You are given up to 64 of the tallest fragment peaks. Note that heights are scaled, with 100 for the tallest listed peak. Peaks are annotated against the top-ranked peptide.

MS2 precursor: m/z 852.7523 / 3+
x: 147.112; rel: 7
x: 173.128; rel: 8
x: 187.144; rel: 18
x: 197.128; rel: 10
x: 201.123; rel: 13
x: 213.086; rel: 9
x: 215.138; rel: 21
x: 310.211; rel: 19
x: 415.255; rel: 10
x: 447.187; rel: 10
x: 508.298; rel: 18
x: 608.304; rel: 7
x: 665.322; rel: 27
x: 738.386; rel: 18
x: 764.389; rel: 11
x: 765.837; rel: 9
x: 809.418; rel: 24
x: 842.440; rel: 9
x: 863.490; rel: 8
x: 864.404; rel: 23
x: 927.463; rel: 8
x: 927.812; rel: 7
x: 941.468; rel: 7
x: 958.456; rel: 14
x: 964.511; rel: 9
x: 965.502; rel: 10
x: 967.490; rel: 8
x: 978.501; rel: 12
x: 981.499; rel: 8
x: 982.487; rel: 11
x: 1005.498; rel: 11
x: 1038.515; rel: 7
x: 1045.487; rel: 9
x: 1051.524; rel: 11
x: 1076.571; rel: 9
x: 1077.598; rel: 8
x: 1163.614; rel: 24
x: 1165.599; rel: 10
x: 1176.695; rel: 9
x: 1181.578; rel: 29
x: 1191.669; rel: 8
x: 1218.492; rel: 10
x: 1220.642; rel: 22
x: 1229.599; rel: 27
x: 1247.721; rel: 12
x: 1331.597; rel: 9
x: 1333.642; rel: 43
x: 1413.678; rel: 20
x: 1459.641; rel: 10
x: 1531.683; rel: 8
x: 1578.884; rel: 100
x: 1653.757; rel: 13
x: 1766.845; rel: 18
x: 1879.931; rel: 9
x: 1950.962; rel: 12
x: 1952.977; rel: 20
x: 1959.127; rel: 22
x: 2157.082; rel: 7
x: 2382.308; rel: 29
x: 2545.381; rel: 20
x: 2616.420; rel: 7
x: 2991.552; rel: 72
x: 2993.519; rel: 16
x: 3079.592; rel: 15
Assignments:
147.112	y1
608.304	y5
665.322	y6
764.389	y7
958.456	b8
964.511	y9
1045.487	b9
1229.599	b11
Plausible peptides:
#1 C[Carbamidomethyl]LGYHLDVSLAFSEISVGAEFNK, probability 0.90
Calculated mass: 2555.2366 Da
Error: -0.6 ppm
Protein: Complement component C9 (C9, P02748)
Neutral mass: 2555.235 Da

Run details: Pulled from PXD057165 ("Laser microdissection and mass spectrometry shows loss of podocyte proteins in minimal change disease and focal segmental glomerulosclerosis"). Organism: Homo sapiens. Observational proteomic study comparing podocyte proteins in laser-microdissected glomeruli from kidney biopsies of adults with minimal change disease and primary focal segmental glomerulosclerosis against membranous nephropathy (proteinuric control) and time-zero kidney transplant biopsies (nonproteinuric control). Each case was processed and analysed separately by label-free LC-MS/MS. The sample: material: kidney glomeruli (laser-microdissected, FFPE biopsy); clinical group: membranous nephropathy. The peptides come from proteins digested with trypsin. Spectra were acquired on Q Exactive.